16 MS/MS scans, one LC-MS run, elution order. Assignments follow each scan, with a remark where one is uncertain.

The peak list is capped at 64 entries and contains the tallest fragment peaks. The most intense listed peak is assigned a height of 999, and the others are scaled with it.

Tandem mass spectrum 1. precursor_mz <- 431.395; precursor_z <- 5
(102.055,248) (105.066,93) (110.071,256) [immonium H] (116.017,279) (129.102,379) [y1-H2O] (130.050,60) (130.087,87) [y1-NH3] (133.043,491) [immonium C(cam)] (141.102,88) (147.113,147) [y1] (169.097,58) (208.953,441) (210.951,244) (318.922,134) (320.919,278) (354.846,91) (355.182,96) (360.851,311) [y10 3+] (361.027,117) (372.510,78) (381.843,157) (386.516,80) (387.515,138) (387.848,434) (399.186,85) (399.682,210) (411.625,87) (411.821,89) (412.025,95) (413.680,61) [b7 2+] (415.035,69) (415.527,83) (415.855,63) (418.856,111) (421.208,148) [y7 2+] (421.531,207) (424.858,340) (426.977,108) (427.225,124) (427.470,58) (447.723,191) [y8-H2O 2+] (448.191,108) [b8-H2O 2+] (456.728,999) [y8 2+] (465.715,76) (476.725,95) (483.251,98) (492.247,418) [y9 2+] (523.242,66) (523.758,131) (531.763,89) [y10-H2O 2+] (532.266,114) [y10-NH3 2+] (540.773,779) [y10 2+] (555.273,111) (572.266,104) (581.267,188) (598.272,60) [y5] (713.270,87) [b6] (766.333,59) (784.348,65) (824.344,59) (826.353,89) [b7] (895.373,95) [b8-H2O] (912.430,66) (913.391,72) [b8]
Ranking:
1. AN(+0.98)THQC(+57.02)LSC(+57.02)PAASRPGC(+57.02)HK [80%]
2. ANTHQ(+0.98)C(+57.02)LSC(+57.02)PAASRPGC(+57.02)HK [15%]
Too few site-determining ions to place the modification firmly.
Measured neutral mass: 2151.939 Da

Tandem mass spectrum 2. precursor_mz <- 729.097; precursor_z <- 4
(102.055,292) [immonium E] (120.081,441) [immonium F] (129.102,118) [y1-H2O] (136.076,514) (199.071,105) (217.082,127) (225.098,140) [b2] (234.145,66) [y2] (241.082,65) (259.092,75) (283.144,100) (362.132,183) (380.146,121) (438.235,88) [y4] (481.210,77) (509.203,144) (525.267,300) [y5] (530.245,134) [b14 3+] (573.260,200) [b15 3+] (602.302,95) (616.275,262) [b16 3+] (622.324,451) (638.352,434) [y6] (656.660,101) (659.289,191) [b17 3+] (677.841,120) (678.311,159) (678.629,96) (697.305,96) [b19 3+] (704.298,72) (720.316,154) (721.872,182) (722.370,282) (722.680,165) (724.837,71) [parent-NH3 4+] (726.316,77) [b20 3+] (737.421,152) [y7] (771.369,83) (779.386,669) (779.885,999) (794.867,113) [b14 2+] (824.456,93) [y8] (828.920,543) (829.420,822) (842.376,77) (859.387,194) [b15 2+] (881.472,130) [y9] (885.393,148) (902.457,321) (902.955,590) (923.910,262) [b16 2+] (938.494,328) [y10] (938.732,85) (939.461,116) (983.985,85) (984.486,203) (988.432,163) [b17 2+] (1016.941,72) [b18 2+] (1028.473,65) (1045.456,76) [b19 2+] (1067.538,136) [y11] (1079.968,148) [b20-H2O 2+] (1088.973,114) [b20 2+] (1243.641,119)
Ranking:
1. SHGGRKQGQHQ(+0.98)QEEEEEGGSVLSGFSK [25%]
2. SHGGRKQGQHQQ(+0.98)EEEEEGGSVLSGFSK [20%]
3. SHGGRKQ(+0.98)GQHQQEEEEEGGSVLSGFSK [20%]
4. SHGGRKQGQ(+0.98)HQQEEEEEGGSVLSGFSK [20%]
5. none of these [15%]
Too few site-determining ions to place the modification firmly.
Measured neutral mass: 2912.359 Da

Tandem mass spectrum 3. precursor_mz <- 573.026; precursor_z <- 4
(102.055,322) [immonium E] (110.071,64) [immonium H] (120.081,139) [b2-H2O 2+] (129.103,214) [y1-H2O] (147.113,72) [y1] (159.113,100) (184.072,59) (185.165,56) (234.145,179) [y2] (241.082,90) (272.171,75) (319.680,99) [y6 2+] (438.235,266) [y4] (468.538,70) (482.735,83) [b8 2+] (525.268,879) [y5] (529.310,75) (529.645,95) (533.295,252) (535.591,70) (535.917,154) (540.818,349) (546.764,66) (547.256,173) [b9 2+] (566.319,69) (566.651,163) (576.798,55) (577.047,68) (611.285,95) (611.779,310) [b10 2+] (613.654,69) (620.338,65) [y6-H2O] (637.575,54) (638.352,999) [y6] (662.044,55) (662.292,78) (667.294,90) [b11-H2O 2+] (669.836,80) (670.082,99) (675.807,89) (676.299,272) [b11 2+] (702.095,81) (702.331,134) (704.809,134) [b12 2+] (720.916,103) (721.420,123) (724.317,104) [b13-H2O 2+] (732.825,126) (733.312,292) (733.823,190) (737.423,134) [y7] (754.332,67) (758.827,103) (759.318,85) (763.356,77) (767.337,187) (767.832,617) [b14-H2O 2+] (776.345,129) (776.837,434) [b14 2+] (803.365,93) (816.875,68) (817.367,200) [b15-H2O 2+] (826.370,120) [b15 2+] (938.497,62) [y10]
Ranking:
1. KQGQHQ(+0.98)QQEEEGGSVLSGFSK [25%]
2. KQ(+0.98)GQHQQQEEEGGSVLSGFSK [20%]
3. KQGQHQQ(+0.98)QEEEGGSVLSGFSK [20%]
4. KQGQHQQQ(+0.98)EEEGGSVLSGFSK [15%]
5. none of these [20%]
Too few site-determining ions to place the modification firmly.
Measured neutral mass: 2288.075 Da

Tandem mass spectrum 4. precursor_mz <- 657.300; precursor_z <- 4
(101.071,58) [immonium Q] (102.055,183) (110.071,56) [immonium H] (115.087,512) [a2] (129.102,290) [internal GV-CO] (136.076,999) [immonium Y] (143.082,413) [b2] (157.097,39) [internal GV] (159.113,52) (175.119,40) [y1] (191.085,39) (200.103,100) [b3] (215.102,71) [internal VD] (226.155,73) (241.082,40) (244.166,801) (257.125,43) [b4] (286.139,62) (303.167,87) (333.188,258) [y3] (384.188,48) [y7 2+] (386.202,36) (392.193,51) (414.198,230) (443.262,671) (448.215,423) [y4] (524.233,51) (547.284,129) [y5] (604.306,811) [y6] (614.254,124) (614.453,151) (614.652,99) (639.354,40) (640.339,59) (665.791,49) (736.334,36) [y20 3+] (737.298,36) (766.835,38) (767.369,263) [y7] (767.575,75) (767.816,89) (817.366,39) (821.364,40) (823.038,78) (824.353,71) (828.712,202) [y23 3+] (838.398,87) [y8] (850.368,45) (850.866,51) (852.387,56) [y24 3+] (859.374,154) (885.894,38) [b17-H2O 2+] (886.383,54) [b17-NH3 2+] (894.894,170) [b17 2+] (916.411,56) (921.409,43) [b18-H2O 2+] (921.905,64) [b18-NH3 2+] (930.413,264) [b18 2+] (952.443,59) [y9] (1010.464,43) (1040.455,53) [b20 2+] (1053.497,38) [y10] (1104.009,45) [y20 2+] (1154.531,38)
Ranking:
1. AAGGYSDDINKQHDTTNAYGVDTGR [99%]
Measured neutral mass: 2625.171 Da

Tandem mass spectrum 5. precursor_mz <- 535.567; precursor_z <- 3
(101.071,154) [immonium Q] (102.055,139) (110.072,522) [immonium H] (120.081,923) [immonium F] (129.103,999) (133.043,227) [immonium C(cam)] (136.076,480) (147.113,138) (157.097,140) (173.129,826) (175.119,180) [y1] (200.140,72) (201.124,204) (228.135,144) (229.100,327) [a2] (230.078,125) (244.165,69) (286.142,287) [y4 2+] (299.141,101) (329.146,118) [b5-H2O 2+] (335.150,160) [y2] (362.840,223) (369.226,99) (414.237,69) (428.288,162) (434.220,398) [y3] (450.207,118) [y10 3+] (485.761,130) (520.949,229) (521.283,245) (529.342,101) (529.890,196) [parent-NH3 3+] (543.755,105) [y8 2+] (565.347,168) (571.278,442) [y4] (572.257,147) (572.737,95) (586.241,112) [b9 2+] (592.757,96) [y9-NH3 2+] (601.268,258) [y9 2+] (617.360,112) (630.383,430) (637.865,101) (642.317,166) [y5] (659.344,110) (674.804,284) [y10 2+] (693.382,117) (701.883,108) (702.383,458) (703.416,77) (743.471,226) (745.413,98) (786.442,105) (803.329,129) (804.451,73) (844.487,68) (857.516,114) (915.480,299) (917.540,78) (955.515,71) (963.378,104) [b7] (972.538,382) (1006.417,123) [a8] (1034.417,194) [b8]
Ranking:
1. C(+39.99)LFDRQC(+57.02)AHVC(+57.02)R [75%]
2. none of these [25%]
Measured neutral mass: 1603.679 Da

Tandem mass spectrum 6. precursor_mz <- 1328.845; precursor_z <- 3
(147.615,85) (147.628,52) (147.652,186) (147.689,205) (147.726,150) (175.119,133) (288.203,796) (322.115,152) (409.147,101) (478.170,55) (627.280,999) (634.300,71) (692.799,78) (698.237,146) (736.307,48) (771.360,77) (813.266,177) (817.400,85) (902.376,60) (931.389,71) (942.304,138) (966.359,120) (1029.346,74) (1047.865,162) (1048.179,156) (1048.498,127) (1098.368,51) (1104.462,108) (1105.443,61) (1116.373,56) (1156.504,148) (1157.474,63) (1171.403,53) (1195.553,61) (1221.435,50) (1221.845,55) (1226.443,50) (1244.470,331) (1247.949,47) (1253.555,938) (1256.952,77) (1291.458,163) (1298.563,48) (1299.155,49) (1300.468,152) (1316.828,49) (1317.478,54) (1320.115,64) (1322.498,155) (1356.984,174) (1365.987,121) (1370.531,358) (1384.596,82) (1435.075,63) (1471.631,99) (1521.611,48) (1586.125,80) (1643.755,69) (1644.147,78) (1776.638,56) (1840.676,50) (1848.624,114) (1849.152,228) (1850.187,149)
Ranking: unidentified
Measured neutral mass: 3983.513 Da

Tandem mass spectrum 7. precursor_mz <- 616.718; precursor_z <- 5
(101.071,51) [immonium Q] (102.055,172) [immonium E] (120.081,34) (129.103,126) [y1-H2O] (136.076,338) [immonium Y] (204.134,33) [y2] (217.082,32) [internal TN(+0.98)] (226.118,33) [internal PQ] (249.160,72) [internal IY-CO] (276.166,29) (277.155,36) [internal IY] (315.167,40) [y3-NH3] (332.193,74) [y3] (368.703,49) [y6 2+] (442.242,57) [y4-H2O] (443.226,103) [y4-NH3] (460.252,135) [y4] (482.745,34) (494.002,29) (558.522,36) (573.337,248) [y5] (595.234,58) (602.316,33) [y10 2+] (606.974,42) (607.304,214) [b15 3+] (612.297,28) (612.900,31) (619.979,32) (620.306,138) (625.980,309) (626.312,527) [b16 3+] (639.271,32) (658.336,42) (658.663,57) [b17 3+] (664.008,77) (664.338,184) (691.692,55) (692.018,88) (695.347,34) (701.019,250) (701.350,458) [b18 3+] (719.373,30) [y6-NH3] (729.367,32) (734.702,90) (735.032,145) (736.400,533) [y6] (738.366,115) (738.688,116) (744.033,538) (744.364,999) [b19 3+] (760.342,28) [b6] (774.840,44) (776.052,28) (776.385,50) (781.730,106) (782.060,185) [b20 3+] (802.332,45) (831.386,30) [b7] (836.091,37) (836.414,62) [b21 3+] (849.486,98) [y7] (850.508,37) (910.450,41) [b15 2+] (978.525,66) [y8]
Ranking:
1. C(+57.02)TLNRN(+0.98)ALRRPSYTN(+0.98)GPQEIYIQQGK [45%]
2. C(+57.02)TLN(+0.98)RNALRRPSYTN(+0.98)GPQEIYIQQGK [35%]
3. none of these [20%]
Too few site-determining ions to place the modification firmly.
Measured neutral mass: 3078.554 Da

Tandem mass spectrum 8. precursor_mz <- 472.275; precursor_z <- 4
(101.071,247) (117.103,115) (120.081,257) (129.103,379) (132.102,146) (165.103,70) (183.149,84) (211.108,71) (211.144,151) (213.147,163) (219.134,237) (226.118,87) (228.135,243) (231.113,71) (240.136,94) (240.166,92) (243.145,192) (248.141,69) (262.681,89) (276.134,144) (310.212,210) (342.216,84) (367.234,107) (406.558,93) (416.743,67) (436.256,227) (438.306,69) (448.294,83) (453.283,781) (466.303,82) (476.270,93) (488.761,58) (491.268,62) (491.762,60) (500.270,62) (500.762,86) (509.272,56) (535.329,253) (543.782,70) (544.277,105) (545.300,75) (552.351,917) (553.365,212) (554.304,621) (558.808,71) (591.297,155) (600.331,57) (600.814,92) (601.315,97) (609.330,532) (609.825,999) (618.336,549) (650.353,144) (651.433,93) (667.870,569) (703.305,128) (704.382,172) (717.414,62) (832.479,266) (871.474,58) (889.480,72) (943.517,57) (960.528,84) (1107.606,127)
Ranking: unassigned
Measured neutral mass: 1885.071 Da

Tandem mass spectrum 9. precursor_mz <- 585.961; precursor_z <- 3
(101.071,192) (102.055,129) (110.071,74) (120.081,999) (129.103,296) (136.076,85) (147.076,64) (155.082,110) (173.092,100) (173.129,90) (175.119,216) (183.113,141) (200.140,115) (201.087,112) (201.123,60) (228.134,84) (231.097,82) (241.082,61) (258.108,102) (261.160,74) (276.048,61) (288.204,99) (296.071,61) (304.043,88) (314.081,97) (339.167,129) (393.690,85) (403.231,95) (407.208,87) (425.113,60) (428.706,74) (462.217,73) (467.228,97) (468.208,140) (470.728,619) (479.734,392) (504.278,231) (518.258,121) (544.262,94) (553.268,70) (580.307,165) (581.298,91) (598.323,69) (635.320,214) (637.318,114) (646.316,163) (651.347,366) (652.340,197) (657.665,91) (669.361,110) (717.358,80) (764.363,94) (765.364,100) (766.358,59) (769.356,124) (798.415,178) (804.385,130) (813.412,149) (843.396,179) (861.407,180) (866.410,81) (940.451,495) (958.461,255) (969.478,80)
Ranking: none found
Measured neutral mass: 1754.861 Da

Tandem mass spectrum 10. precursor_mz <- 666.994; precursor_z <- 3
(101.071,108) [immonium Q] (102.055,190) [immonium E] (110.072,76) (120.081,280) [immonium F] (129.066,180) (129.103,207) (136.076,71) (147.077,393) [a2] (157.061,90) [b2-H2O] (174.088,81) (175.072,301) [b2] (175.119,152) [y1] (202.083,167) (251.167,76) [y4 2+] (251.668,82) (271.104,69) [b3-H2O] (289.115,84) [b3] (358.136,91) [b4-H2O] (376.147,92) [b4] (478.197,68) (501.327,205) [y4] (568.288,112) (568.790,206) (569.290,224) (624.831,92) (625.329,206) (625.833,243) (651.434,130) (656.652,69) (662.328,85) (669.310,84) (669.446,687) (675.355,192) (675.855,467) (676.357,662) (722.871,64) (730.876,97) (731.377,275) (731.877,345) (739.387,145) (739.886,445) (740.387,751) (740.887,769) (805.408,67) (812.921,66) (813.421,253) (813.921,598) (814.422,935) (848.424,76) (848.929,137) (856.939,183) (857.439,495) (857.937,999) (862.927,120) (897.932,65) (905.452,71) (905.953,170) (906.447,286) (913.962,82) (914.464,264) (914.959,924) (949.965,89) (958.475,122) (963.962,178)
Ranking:
1. SSNSFQTLFENQN(+0.98)GRIR [65%]
2. none of these [35%]
Measured neutral mass: 1997.960 Da

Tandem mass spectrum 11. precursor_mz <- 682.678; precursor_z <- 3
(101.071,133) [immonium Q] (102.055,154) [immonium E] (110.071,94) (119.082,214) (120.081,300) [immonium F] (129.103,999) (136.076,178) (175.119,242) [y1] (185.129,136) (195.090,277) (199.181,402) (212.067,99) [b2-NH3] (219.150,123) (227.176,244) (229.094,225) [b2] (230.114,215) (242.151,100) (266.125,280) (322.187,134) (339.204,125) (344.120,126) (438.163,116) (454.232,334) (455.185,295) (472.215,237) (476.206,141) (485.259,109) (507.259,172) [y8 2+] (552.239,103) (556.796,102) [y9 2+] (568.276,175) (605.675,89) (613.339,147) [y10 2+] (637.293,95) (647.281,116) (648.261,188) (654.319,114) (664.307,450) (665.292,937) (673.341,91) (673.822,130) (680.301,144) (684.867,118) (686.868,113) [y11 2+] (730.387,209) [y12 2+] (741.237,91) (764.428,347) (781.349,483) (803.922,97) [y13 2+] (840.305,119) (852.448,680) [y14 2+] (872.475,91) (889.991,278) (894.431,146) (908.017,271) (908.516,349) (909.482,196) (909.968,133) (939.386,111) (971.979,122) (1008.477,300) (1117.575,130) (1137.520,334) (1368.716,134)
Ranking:
1. NNNPFSFLVP(+15.99)PQESQRR [35%]
2. NNNPFSFLVPP(+15.99)QESQRR [30%]
3. none of these [35%]
Too few site-determining ions to place the modification firmly.
Measured neutral mass: 2045.012 Da

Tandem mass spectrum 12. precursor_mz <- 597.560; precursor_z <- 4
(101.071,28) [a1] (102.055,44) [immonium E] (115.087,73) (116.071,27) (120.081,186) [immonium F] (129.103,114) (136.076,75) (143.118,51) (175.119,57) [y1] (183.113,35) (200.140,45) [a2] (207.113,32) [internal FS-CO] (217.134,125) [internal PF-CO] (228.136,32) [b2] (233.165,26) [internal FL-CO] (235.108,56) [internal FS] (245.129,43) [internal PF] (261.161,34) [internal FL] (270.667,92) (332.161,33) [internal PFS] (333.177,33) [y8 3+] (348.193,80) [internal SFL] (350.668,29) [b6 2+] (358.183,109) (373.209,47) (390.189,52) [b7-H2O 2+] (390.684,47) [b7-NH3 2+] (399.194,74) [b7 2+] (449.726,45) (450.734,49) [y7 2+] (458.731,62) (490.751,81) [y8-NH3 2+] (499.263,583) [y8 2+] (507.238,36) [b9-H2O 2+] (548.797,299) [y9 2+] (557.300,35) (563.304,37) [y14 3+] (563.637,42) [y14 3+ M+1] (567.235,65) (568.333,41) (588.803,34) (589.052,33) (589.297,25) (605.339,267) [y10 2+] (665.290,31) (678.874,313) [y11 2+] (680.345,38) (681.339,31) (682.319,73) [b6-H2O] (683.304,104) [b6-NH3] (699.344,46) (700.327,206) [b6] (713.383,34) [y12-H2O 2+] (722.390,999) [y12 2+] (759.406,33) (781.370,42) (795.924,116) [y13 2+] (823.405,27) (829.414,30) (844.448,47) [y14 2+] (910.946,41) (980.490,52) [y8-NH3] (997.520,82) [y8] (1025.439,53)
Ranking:
1. QVKN(+0.98)NN(+0.98)PFSFLVPPQESQRR [35%]
2. QVKN(+0.98)N(+0.98)NPFSFLVPPQESQRR [30%]
3. QVKNN(+0.98)N(+0.98)PFSFLVPPQESQRR [20%]
4. Q(+0.98)VKN(+0.98)NNPFSFLVPPQESQRR [5%]
Too few site-determining ions to place the modification firmly.
Measured neutral mass: 2386.211 Da

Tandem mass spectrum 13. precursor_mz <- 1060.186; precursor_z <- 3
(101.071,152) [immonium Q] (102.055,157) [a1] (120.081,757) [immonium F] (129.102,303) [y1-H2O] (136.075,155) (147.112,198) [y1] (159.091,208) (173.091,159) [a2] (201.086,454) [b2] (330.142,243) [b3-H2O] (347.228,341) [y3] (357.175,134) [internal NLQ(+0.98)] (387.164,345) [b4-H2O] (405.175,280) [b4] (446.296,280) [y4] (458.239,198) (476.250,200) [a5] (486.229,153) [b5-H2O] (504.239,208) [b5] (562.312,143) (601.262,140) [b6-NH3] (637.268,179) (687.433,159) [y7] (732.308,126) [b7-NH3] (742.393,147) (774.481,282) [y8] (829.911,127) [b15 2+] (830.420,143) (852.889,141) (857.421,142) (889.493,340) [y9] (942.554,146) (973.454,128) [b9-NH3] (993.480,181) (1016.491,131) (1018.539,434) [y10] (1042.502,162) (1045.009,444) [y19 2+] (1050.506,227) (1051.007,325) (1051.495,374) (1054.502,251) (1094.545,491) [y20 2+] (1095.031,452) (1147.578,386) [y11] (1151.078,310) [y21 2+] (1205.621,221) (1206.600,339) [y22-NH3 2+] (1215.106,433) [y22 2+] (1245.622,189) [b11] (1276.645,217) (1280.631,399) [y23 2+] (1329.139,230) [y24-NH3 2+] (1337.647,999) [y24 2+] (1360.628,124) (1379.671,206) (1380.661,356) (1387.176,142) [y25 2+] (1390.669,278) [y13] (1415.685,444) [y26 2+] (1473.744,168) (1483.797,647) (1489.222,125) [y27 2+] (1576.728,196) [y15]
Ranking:
1. EAFGVNMQIVRNLQ(+0.98)GENEEEDSGAIVTVK isolated at M+1 [90%]
Measured neutral mass: 3177.536 Da (M+1 peak)

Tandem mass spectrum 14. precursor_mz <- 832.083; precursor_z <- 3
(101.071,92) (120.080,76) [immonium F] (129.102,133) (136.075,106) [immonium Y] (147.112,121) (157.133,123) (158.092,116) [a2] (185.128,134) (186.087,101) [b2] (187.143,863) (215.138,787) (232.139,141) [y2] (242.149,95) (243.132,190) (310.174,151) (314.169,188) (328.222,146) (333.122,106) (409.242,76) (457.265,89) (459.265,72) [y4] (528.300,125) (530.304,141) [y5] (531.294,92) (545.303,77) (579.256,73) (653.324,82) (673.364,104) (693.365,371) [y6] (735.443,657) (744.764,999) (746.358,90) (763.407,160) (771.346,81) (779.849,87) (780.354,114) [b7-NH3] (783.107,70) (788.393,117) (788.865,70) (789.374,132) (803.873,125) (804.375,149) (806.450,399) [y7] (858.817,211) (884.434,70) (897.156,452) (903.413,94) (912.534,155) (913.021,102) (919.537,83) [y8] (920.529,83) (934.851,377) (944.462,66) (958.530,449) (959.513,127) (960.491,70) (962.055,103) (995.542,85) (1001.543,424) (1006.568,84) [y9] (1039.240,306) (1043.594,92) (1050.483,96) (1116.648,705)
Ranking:
1. NAMFVPHYN(+0.98)LNANSIIYALNGR isolated at M+1 [30%]
2. NAMFVPHYN(+0.98)LN(+0.98)ANSIIYALNGR [15%]
3. NAMFVPHYNLNAN(+0.98)SIIYALNGR isolated at M+1 [15%]
4. NAMFVPHYNLN(+0.98)AN(+0.98)SIIYALNGR [10%]
5. none of these [30%]
Measured neutral mass: 2493.227 Da (M+1 peak)

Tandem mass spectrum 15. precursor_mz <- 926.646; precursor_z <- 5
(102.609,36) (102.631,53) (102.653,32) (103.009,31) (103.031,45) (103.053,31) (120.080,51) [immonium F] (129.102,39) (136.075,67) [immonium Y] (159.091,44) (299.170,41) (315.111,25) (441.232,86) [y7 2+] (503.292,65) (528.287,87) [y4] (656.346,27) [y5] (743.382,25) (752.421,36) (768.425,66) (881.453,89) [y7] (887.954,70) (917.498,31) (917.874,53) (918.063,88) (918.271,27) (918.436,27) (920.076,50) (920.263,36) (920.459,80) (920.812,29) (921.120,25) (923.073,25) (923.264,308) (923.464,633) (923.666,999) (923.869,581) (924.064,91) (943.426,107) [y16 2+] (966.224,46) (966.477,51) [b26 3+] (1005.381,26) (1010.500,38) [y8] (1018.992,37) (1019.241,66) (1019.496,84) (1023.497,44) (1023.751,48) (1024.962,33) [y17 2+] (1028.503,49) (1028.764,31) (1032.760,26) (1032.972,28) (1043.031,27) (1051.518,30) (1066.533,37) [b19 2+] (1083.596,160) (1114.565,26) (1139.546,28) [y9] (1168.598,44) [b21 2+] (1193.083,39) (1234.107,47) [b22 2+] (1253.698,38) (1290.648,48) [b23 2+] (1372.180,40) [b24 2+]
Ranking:
1. RPSYTN(+0.98)GPQEIYIQQGKGIFGMIYPGC(+57.02)PSTFEEPQQPQQR isolated at M+1 [85%]
2. none of these [15%]
Measured neutral mass: 4628.194 Da (M+1 peak)

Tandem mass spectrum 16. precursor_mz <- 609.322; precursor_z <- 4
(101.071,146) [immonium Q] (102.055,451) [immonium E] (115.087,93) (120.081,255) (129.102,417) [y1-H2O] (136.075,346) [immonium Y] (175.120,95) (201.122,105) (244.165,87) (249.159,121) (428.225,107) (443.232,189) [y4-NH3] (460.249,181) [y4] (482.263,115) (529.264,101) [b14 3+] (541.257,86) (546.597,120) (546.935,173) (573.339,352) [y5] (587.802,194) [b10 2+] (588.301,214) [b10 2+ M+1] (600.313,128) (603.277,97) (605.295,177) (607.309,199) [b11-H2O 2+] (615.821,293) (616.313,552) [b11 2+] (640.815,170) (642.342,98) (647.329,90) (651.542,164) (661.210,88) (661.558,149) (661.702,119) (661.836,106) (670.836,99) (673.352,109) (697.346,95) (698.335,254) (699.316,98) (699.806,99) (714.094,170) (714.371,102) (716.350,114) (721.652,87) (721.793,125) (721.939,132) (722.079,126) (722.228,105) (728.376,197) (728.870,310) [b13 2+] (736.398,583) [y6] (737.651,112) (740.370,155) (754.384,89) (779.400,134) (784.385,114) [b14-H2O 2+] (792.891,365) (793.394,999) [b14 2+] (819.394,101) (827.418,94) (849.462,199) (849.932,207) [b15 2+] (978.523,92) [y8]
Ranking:
1. NALRRPSYTN(+0.98)GPQEIYIQQGK [70%]
2. N(+0.98)ALRRPSYTNGPQEIYIQQGK [15%]
3. none of these [15%]
Too few site-determining ions to place the modification firmly.
Measured neutral mass: 2433.259 Da

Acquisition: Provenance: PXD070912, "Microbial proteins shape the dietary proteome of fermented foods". Sample conditions: material: tempeh; extract: SDS lysate, S-Trap tryptic peptides. Digestion enzyme: trypsin. The fragmentation method was HCD, and the measurements were made on Orbitrap Exploris 480.